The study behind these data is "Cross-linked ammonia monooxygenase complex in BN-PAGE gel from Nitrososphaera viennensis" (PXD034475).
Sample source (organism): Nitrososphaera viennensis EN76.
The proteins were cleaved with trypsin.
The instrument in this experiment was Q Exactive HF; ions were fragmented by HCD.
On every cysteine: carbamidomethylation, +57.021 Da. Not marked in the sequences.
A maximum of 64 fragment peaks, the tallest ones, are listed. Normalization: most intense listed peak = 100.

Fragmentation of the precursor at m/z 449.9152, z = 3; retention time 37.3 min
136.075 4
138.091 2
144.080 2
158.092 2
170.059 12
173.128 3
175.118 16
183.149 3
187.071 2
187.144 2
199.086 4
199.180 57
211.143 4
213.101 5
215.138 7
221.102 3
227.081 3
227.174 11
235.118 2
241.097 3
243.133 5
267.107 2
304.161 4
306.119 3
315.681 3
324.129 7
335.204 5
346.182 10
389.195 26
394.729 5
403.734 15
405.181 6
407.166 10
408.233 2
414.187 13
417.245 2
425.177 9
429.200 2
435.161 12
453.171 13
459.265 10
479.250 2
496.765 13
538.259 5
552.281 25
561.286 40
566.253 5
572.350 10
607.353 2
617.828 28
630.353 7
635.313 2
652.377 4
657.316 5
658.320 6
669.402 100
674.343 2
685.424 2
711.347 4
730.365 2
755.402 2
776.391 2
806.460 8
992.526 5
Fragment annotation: y1+ +R = 175.118, y3+ +GN = 346.182, y4+ +L = 459.265, y5+ +L = 572.350, y6+ +P = 669.402, y6++ = 335.204, y7+ +H = 806.460, y7++ = 403.734, y9+ +GE = 992.526, y9++ = 496.765, y10++ +E = 561.286, y11++ +I = 617.828, b2+ +II = 227.174, b7+ = 776.391, y1-NH3+ = 158.092, y6-NH3+ = 652.377, y10-H2O++ = 552.281, a2+ = 199.180, internal-PL-CO = 183.149, internal-EG = 187.071, internal-PL = 211.143, internal-IE-CO = 215.138, internal-HP = 235.118, internal-IE = 243.133, internal-EH = 267.107, internal-GEH-H2O = 306.119, internal-GEH = 324.129, internal-IEGE = 429.200, internal-EGEH = 453.171
Best match: IIEGEHPLLGNR [confident]
PTMs: none | Calculated mass: 1346.7306 Da | Intensity explained: 69% | Source protein: Glutamate--tRNA ligase (gltX, A0A060HN78) | Residues: 293-304